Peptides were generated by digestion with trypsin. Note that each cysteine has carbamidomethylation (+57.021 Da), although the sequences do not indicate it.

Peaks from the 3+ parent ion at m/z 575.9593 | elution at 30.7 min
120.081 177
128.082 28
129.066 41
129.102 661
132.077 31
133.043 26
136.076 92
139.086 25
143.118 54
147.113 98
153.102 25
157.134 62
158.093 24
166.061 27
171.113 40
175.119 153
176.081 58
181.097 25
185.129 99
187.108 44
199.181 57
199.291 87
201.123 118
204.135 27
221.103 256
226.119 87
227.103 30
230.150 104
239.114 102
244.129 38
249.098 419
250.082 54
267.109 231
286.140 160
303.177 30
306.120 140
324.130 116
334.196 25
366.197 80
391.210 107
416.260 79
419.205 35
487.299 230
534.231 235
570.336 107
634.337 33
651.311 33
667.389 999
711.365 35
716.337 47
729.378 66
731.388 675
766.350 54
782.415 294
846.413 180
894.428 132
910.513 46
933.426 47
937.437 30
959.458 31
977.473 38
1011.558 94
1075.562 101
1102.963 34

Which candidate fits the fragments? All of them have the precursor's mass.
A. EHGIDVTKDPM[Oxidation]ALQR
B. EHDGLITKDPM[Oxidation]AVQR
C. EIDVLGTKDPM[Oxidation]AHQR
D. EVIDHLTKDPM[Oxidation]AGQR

Selected: A, EHGIDVTKDPM[Oxidation]ALQR.

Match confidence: 99%
What each peak is:
158.093,y1-NH3
175.119,y1
239.114,a2
249.098,b2-H2O
267.109,b2
286.140,int(GID)
303.177,y2
306.120,b3-H2O
324.130,b3
334.196,y6-CH4SO 2+
366.197,y6 2+
416.260,y3
419.205,b4-H2O
487.299,y4
534.231,b5-H2O
570.336,y5-CH4SO
634.337,y5
651.311,b6
667.389,y6-CH4SO
731.388,y6
782.415,y7-CH4SO
846.413,y7
910.513,y8-CH4SO
977.473,b9-H2O
1011.558,y9-CH4SO
1075.562,y9